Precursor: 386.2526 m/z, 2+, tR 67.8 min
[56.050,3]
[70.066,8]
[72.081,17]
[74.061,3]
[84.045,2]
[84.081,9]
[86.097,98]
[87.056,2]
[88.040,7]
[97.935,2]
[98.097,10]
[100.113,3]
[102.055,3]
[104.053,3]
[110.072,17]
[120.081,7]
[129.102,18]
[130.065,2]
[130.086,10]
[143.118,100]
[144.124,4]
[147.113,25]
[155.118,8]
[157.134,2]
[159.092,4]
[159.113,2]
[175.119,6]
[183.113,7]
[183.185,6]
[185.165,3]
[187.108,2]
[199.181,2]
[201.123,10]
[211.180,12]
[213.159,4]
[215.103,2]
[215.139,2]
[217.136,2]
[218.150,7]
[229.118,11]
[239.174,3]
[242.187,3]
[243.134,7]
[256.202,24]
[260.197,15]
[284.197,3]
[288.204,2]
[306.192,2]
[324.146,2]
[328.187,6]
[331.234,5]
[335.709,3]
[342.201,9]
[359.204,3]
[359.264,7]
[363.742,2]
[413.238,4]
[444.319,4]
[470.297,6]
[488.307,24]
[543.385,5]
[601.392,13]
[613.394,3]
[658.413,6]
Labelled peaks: y1+ +K at 147.113; y2+ +L at 260.197; y3+ +A at 331.234; y5+ +IV at 543.385; y6+ +D at 658.413; b2+ +LD at 229.118; b3+ +I at 342.201; y1-H2O+ at 129.102; y1-NH3+ at 130.086; y2-H2O+ at 242.187; a2+ at 201.123; int. IVA at 284.197; int. DIV at 328.187; imm V at 72.081; imm K-NH3 at 84.081; imm L/I at 86.097; imm D at 88.040
Best candidate: LDIVALK (confidence 0.65) or LDIVLAK (confidence 0.15) or VLDLALK (confidence 0.15)
Observed mass: 770.491 Da

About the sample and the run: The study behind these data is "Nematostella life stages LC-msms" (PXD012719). Biological source: Nematostella vectensis. The protease used was trypsin. Data were collected with HCD fragmentation on Q Exactive.